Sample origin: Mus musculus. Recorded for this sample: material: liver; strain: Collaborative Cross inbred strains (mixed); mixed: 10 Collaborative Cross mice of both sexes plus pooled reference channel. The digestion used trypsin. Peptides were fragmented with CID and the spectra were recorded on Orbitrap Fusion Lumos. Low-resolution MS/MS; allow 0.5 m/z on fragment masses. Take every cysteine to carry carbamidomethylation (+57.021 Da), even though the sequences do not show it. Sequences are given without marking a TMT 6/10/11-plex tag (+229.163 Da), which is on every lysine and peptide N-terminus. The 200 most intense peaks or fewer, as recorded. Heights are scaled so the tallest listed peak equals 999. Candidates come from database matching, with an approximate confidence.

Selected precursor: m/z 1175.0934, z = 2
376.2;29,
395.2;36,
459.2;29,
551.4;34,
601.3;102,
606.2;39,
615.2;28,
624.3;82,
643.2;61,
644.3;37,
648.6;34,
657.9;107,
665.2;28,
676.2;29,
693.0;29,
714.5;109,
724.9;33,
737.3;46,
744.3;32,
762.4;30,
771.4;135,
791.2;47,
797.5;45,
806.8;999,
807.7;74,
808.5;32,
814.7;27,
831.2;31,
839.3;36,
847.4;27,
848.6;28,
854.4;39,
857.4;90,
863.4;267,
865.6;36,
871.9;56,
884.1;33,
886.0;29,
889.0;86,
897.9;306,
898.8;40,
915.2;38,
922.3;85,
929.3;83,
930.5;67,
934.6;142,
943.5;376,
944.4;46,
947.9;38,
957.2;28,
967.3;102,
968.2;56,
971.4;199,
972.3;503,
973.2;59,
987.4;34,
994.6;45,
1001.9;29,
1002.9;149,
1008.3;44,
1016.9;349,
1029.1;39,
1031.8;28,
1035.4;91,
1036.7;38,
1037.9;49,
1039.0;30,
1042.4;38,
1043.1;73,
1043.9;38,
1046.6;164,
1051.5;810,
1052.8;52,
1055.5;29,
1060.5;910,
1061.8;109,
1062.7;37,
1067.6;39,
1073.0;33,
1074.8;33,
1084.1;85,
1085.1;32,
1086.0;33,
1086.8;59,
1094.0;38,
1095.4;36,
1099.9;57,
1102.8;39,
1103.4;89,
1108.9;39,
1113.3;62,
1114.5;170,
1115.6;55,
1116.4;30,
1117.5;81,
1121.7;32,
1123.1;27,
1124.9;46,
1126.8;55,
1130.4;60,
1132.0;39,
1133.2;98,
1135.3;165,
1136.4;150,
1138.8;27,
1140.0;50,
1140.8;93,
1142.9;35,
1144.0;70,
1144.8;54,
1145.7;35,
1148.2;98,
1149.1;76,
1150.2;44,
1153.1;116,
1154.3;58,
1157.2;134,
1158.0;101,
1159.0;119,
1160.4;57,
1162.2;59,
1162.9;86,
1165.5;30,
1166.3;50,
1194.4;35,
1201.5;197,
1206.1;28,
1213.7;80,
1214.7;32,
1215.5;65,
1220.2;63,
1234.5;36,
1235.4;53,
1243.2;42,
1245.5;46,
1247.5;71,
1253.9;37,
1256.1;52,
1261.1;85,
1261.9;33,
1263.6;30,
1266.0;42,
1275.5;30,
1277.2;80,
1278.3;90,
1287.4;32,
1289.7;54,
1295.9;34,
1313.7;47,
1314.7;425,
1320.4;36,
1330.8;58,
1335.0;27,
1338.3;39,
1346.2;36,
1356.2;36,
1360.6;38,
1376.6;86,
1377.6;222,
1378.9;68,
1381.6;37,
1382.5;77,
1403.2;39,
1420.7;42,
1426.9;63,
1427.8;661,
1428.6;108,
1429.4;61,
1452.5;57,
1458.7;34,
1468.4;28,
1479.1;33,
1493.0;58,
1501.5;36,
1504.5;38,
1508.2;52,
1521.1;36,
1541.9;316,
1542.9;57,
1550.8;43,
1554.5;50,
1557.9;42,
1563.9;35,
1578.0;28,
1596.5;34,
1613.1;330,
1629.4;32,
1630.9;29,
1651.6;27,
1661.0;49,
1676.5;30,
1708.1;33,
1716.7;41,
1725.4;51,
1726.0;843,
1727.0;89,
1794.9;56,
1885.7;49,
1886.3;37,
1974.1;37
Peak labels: 624.3 [y5] | 737.3 [y6 +L] | 922.3 [y8 +NA] | 1035.4 [y9 +I] | 1263.6 [y11 +DI] | 1377.6 [y13 +GG] | 857.4 [b5] | 972.3 [b6 +D] | 1201.5 [b9 +GGD] | 601.3 [b9++] | 1314.7 [b10 +I] | 657.9 [b10++] | 1427.8 [b11 +I] | 714.5 [b11++] | 1541.9 [b12 +N] | 771.4 [b12++] | 1613.1 [b13 +A] | 806.8 [b13++] | 1726.0 [b14 +L] | 863.4 [b14++] | 943.5 [b15++ +C] | 1016.9 [b16++ +F] | 1060.5 [b17++ +S] | 973.2 [b6 isotope] | 1428.6 [b11 isotope] | 1542.9 [b12 isotope] | 1727.0 [b14 isotope]
Peptide: HLYTLDGGDIINALCFSPN (99%)
Modifications: only the fixed ones
Elemental formula: C102[13C]4H162N25[15N]O32S
Theoretical neutral mass: 2348.1674 Da
Precursor mass error: +2.1 ppm
Explained intensity: 43%
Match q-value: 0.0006
Organism: Mus musculus
Measured neutral mass: 2348.172 Da
Specificity: one end was not made by the enzyme
Stretches of unproven order: H1-L5, P18-N19